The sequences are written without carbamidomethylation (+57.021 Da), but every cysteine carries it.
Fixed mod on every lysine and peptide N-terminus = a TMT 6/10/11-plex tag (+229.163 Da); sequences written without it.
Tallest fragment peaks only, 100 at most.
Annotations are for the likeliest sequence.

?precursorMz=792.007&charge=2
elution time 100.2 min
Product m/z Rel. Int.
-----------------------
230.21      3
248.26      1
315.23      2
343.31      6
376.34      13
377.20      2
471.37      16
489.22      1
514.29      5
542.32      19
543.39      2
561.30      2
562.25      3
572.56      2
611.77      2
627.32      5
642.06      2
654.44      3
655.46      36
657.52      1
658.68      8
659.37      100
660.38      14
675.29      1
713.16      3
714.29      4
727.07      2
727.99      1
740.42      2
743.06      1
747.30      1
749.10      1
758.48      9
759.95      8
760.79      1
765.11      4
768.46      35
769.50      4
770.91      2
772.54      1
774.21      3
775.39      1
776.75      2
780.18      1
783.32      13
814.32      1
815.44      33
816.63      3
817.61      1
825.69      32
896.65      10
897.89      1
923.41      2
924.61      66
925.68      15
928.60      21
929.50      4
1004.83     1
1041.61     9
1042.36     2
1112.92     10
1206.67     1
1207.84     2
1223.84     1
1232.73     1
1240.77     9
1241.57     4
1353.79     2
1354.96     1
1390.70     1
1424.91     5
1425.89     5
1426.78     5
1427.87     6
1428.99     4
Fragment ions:
| m/z | ion |
|---|---|
| 376.34 | y1 +K |
| 562.25 | y2 +W |
| 659.37 | y3 +P |
| 758.48 | y4 +V |
| 815.44 | y5 +G |
| 928.60 | y6 +L |
| 1041.61 | y7 +I |
| 1240.77 | y9 +QA |
| 343.31 | b1 +L |
| 471.37 | b2 +Q |
| 542.32 | b3 +A |
| 655.46 | b4 +I |
| 768.46 | b5 +L |
| 825.69 | b6 +G |
| 924.61 | b7 +V |
| 1207.84 | b9 +PW |
| 315.23 | a1 |
| 514.29 | a3 |
| 896.65 | a7 |
| 783.32 | parent-H2O^2 |
| 377.20 | y1 13C |
| 543.39 | b3 13C |
| 660.38 | y3 13C |
| 769.50 | b5 13C |
| 816.63 | y5 13C |
| 925.68 | b7 13C |
| 929.50 | y6 13C |
Proposed peptide: LQAILGVPWK, high, 99%
Observed mass: 1581.999 Da | Residues the ladder does not order: none

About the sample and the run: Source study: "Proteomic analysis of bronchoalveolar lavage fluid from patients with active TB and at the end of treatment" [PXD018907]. The biological source of the sample is Homo sapiens. The protease here was trypsin. Which instrument and fragmentation? Orbitrap Fusion Lumos and CID. Fragment m/z values are accurate only to about 0.5.